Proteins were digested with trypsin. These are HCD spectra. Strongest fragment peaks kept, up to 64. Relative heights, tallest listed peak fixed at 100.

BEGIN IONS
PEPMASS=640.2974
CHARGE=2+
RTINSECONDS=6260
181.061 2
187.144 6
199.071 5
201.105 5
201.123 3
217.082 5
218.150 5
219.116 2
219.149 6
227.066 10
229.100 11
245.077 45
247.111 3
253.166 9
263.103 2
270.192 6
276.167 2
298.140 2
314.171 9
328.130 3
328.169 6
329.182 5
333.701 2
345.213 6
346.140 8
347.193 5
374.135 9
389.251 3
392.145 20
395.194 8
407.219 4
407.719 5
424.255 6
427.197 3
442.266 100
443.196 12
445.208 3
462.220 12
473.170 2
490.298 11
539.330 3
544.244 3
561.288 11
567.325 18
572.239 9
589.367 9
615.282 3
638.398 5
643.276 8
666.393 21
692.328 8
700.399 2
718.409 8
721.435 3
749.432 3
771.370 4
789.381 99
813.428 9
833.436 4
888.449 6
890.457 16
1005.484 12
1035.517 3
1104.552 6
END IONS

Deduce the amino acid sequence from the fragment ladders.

The 2+ precursor at m/z 640.2974 corresponds to a neutral mass of 1278.580 Da.

y series, read from the C-terminus, starting from water plus a proton (19.018):
y2 218.150: +199.132 = maybe A + K; order not shown
y3 347.193: +129.043 = E
y4 462.220: +115.027 = D
y5 561.288: +99.068 = V
y6 692.328: +131.040 = M
y7 789.381: +97.053 = P
y8 888.449: +99.068 = V
y9 1035.517: +147.068 = F
End of the y ladder to MH+: 244.07 = maybe D + E, or M(+15.99) + P; order not shown

b-ion ladder, read starting at the N-terminus, from a single proton (1.007):
b2 245.077: +244.070 = maybe D + E, or M(+15.99) + P; order not shown
b3 392.145: +147.068 = F

Reading, N- to C-terminus: <gap 244.070>FVPMVDE<gap 199.132> (unresolved stretches are given as masses).

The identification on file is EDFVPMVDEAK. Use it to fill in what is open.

ED accounts for the 244.070 gap (calc. 244.070).
AK accounts for the 199.132 gap (calc. 199.132).
The peptide's calculated mass is 1278.580 Da.

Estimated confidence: 99%
Assigned peaks: 218.150: y2; 347.193: y3; 462.220: y4; 561.288: y5; 692.328: y6; 789.381: y7; 395.194: y7 2+; 888.449: y8; 1035.517: y9; 245.077: b2; 392.145: b3; 201.123: y2-NH3; 329.182: y3-H2O; 771.370: y7-H2O; 227.066: b2-H2O; 374.135: b3-H2O; 217.082: a2; 201.105: internal-PM-CO; 229.100: internal-PM; 263.103: internal-DF; 328.169: internal-VPM; 346.140: internal-MVD; 443.196: internal-PMVD; 572.239: internal-PMVDE; 643.276: internal-PMVDEA
Looks chimeric with: LRPAEVM(+15.99)VDGDEVTLTR (3+, m/z 639.66): 270.192: b2; 276.167: y2; 389.251: y3; 490.298: y4; 567.325: b5; 589.367: y5; 666.393: b6; 718.409: y6; 813.428: b7; 833.436: y7; 890.457: y8; 1005.484: y9; 1104.552: y10